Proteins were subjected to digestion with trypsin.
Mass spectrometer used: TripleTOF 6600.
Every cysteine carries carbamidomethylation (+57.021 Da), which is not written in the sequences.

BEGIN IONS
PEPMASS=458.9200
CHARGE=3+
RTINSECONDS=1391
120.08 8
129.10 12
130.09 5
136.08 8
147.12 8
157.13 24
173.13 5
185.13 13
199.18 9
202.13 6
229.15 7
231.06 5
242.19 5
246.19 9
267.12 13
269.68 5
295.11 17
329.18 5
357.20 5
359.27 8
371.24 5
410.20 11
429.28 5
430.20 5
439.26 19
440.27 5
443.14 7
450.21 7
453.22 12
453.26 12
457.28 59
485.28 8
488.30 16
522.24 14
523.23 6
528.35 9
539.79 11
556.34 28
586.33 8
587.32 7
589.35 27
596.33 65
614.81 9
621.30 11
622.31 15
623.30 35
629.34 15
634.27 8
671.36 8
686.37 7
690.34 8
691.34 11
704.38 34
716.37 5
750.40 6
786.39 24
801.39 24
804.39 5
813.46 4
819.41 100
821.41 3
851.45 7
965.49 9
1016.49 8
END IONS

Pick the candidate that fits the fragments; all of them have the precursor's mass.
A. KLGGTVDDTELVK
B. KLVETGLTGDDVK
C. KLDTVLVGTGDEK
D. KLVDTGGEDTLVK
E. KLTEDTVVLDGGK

A, which is KLGGTVDDTELVK. The counts of b and y ions that match are 13 for A, 2 for B, 2 for C, 6 for D and 2 for E.

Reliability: 0.99
Fragment assignments:
| m/z | ion |
|---|---|
| 819.41 | y7 |
| 457.28 | b5 |
| 704.38 | y6 |
| 556.34 | b6 |
| 589.35 | y5 |
| 786.39 | b8 |
| 801.39 | y7-18 |
| 439.26 | b5-18 |
| 488.30 | y4 |
| 129.10 | y1-18 |
| 410.20 | y7^2+ |
| 528.35 | a6 |
| 671.36 | b7 |
| 147.12 | y1 |
| 359.27 | y3 |
| 1016.49 | b10 |
| 686.37 | y6-18 |
| 229.15 | y2-17 |
| 231.06 | int. DD |
| 242.19 | b2 |
| 329.18 | int. LGGT |
Another precursor seems to contribute: FYDHAIGSNVPR (3+, m/z 459.23): y3 371.24, y4 485.28, y6 629.34, y8 813.46